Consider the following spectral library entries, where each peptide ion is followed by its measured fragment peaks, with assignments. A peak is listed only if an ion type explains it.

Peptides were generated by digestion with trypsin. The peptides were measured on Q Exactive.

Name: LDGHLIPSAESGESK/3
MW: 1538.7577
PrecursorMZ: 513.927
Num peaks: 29
129.1024 87 y1-H2O
130.0864 15 y1-NH3
147.1123 22 y1
173.0922 9 y3-H2O++
201.1227 13 a2
216.1342 22 y2-H2O
234.1448 76 y2
274.1030 15 internal ESG
308.1708 26 internal GHL
310.1143 43 internal DGH
345.1781 15 y3-H2O
363.1873 8 y3
395.2033 39 a4
420.2096 30 y4
423.1982 82 b4
446.2050 8 y9++
489.2313 9 y5-H2O
507.2406 63 y5
518.2745 8 b5-H2O
536.2823 100 b5
618.2707 15 y6-H2O
621.3731 19 a6
636.2846 25 y6
649.3665 50 b6
707.3197 28 y7
776.3452 8 y8-H2O
794.3510 32 y8
815.4363 8 b8-H2O
891.4066 17 y9
Assignment confidence: 99%

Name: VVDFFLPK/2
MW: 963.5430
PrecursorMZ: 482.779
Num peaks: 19
120.0810 52 Imm-F
129.1023 25 y1-H2O
130.0867 7 y1-NH3
147.1128 16 y1
171.1492 89 a2
199.1446 12 b2
226.1553 22 y2-H2O
244.1656 100 y2
314.1714 4 b3
357.2498 12 y3
362.1714 12 internal VDF
410.1713 37 internal DFF
487.2921 6 y4-NH3
504.3192 4 y4
509.2400 4 internal VDFF
523.2551 3 internal DFFL
651.3848 4 y5
766.4114 13 y6
865.4816 4 y7
Assignment confidence: 99%

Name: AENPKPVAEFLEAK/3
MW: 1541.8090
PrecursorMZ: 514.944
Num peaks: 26
120.0810 46 Imm-F
129.1024 100 y1-H2O
130.0865 15 y1-NH3
147.1129 22 y1
173.0921 52 a2
200.1399 6 y2-H2O
201.0869 37 b2
201.1223 16 y2-NH3
218.1502 31 y2
268.1657 9 internal PVA
315.1311 5 b3
329.1822 18 y3-H2O
340.1971 4 internal NPK
347.1933 10 y3
348.1567 7 internal AEF
390.2005 6 internal EFL
397.2099 9 internal PVAE
460.2771 15 y4
493.3128 6 internal PKPVA
544.2791 6 internal PVAEF
590.3138 15 y5-NH3
607.3472 19 y5
622.3528 4 internal PKPVAE
736.3910 11 b7
807.4295 13 b8
1003.5493 20 y9
Assignment confidence: 99%

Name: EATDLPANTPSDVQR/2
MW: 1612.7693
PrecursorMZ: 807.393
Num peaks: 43
141.1023 6 internal PA-CO
169.0972 8 internal PA
171.1127 2 internal TP-CO
173.0920 7 a2
175.1192 14 y1
183.0764 8 b2-H2O
199.0712 6 internal TD-H2O
199.1078 3 internal TP
201.0871 8 b2
201.1226 6 internal DL-CO
216.0979 3 internal NT
217.0818 13 internal TD
229.1169 4 internal DL
270.1092 5 internal ATD-H2O
283.1404 8 internal PAN
284.1242 11 b3-H2O
288.1178 6 internal ATD
302.1344 3 b3
312.1572 1 internal TDL-H2O
330.1667 4 internal TDL
384.1873 6 internal PANT
399.1485 15 b4-H2O
402.2467 22 y3
417.1618 12 b4
502.2541 6 a5
512.2332 4 b5-H2O
517.2696 2 y4
530.2446 3 b5
533.7679 2 y10-H2O++
534.2634 3 y10-NH3++
542.7719 3 y10++
684.3279 3 y6-NH3
701.3574 32 y6
802.4048 10 y7
899.4247 5 y8-NH3
916.4474 13 y8
970.4647 2 y9-NH3
987.4823 10 y9
1066.5277 7 y10-H2O
1067.5157 11 y10-NH3
1084.5387 100 y10
1197.6248 4 y11
1312.6517 2 y12
Assignment confidence: 99%

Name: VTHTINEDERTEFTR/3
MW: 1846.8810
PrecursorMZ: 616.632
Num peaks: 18
120.0810 36 Imm-F
158.0925 20 y1-NH3
173.1283 26 a2
175.1192 81 y1
183.1125 7 b2-H2O
201.1235 35 b2
405.2162 20 y6++
423.2338 21 y3
469.7384 100 y7++
549.9243 5 y13+++
552.2727 6 y4
648.7902 6 y10++
653.3295 15 y5
705.3356 32 y11++
746.8546 9 y12-H2O++
747.3571 14 y12-H2O++ isotope
755.8607 70 y12++
824.3868 14 y13++
Assignment confidence: 99%